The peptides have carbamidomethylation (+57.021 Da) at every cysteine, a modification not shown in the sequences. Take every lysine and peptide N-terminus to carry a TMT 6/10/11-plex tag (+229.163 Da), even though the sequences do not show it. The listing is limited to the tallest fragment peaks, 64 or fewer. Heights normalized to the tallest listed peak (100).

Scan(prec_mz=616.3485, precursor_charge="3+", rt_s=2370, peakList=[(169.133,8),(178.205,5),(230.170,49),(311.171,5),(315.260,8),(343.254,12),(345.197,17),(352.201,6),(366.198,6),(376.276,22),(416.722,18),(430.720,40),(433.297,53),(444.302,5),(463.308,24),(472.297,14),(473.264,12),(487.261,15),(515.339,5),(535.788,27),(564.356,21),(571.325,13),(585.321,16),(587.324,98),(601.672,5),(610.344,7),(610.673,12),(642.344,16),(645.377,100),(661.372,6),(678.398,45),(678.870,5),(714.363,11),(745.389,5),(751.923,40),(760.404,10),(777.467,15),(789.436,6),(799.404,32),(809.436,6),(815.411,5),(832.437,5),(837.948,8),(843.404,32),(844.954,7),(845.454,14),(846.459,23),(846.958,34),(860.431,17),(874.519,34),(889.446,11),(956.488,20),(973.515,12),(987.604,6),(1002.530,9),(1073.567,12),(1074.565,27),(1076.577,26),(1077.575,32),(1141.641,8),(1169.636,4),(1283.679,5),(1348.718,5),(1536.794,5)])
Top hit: DTREELPVNTSK (confidence 99%)
Elemental formula: C73[13C]8H137N19[15N]2O27
Error: +1.9 ppm
Explained intensity: 45%
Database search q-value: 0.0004
Taxon: Mus musculus
Order taken from the database: T2-E4
Annotated peaks:
230.170  intact tag
311.171  PVN internal
345.197  b(1)+
366.198  b(4)++
376.276  y(1)+
430.720  b(5)++
463.308  y(2)+
487.261  b(6)++
535.788  b(7)++
564.356  y(3)+
585.321  b(8)++
610.344  p-H2O+++
610.673  p-NH3+++
642.344  b(9)++
661.372  y(4)-NH3+
678.398  y(4)+
714.363  b(4)-NH3+
751.923  y(11)++
777.467  y(5)+
832.437  a(5)+
843.404  b(5)-NH3+
860.431  b(5)+
874.519  y(6)+
956.488  b(6)-NH3+
973.515  b(6)+
987.604  y(7)+
1141.641  a(8)+
1169.636  b(8)+
1283.679  b(9)+
Probably co-isolated: LEDPDGK/2 at m/z 616.35, with y(2)+ 433.297, b(2)+ 472.297, b(3)+ 587.324, y(4)+ 645.377, y(5)+ 760.404, b(5)+ 799.404, y(6)+ 889.446

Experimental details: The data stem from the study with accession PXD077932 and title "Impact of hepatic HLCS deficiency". The sample analysed here came from Mus musculus. Conditions of this sample: run type: fraction series; material: liver; genotype: Hlcs floxed; time: 24 h fasted; tmt mix: eGFP-injected control and iCre-injected Hlcs liver knockout; fraction: 19. Proteins were subjected to digestion with trypsin. Instrument: Orbitrap Fusion Lumos; fragmentation: HCD.